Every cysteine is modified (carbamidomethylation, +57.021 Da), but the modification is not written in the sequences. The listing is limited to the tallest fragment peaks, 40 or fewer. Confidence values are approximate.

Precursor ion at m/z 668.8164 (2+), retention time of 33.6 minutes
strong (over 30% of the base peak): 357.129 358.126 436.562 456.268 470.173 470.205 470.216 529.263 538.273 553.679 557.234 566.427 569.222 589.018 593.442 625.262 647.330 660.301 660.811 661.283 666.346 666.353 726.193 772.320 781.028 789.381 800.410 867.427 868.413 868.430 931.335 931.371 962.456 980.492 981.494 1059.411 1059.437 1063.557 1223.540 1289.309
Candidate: IY(+79.97)ISNTFSPSK (very high, 99%)
Modifications: phosphorylation on Y2; Formula: C58H90N13O21P; Protein match: SWI/SNF-related matrix-associated actin-dependent regulator of chromatin subfamily D member 2 (SMARCD2, Q92925); Protein's organism: Homo sapiens; Measured neutral mass: 1335.618 Da
Peak annotations:
- 470.205: b3
- 557.234: b4
- 660.301: p-NH3 2+
- 666.346: y6
- 772.320: b6
- 867.427: y8
- 980.492: y9
- 981.494: y9 isotope
- 1223.540: y10

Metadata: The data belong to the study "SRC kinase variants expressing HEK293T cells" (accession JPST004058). The biological material was derived from Homo sapiens. Conditions of this sample: strain: HEK293T; material: cell lysate; extract: TiO2 phosphopeptide enrichment. The sample was digested using trypsin.